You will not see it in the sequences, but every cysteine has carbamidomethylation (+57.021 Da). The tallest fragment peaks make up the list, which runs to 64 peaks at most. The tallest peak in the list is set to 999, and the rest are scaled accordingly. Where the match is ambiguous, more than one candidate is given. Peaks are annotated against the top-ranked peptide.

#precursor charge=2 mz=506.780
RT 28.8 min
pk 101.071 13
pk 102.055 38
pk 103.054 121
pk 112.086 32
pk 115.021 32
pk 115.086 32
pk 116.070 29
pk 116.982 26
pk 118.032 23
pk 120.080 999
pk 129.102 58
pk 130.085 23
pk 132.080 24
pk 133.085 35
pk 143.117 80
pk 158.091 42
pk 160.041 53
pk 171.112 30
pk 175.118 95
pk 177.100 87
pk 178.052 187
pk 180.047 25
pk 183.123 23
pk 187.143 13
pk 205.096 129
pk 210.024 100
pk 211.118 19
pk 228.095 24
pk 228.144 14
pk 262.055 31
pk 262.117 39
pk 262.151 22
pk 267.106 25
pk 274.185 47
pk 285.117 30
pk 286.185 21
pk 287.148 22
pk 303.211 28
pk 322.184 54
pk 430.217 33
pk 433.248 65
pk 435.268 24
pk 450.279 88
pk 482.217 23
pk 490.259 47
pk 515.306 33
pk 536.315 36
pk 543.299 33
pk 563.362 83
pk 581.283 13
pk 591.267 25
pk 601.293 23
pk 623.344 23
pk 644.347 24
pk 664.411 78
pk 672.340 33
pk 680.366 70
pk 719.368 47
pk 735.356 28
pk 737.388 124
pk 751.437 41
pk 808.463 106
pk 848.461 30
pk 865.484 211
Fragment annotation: y2 at 303.211; y3 at 450.279; y4 at 563.362; y5 at 664.411; y6 at 751.437; y7 at 808.463; y8 at 865.484; y8(2+) at 433.248; b2 at 205.096; b3 at 262.117; y1-H2O at 129.102; y1-NH3 at 130.085; y2-NH3 at 286.185; y8-NH3 at 848.461; a2 at 177.100; imm R-NH3 at 112.086; imm F at 120.080
Candidate sequences:
- FGGSTIFRK, very high, 99%
PTMs: none
Formula: C47H73N13O12
Matched intensity: 52%
Backbone bonds with an ion: 7 of 8
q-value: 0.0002
Species: Streptomyces coelicolor

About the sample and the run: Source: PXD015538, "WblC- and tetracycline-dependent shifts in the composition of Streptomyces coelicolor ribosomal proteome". Derived from Streptomyces coelicolor A3(2). Sample conditions: strain: A3(2); material: 70S ribosome fraction; genotype: wild type; treatment: untreated. enzyme=trypsin. Fragmentation was carried out by HCD, with Q Exactive as the instrument.